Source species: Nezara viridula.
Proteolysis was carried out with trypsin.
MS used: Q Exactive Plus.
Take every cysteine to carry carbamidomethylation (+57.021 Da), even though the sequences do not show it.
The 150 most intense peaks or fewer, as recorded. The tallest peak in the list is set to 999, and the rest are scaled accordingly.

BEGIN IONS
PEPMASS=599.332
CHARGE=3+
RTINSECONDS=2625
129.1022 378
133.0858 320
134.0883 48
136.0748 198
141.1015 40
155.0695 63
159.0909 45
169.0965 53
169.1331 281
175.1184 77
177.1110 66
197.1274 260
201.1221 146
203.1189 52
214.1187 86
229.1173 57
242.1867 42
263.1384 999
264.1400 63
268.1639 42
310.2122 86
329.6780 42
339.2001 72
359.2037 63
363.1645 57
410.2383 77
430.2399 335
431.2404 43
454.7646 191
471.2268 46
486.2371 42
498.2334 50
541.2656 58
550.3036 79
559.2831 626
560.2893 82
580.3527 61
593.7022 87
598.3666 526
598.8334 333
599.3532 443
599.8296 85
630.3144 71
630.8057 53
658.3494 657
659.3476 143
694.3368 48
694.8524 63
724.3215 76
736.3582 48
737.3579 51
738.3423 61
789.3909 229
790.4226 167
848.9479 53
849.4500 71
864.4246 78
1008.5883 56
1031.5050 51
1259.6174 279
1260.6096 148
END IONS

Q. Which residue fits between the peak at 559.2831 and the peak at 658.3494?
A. Spacing 99.0663 -> valine (V), residue mass 99.0684.

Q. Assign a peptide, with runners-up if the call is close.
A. VPVIKPMELMVEASPR
Conf.: secure, 99%
Runners-up: none

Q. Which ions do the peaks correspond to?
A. 169.1331 -> a2 | 175.1184 -> y1 | 197.1274 -> b2 | 201.1221 -> int VE-28 | 229.1173 -> int VE | 242.1867 -> int IK | 310.2122 -> int PVI | 329.6780 -> y6^2 | 359.2037 -> y3 | 430.2399 -> y4 | 431.2404 -> y4 M+1 | 471.2268 -> int PMEL | 486.2371 -> int KPME | 541.2656 -> y5-18 | 559.2831 -> y5 | 560.2893 -> y5 M+1 | 630.3144 -> y11^2 | 658.3494 -> y6 | 659.3476 -> y6 M+1 | 789.3909 -> y7 | 848.9479 -> y15^2 | 849.4500 -> y15^2 M+1 | 1031.5050 -> y9 | 1259.6174 -> y11

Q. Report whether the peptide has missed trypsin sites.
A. Missed sites: 0.

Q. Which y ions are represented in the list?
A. y1, y3, y4, y5, y6, y7, y9, y11 and y15.

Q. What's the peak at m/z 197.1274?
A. m/z 197.1274 = b2; the first 2 residues (VP), charge 1+.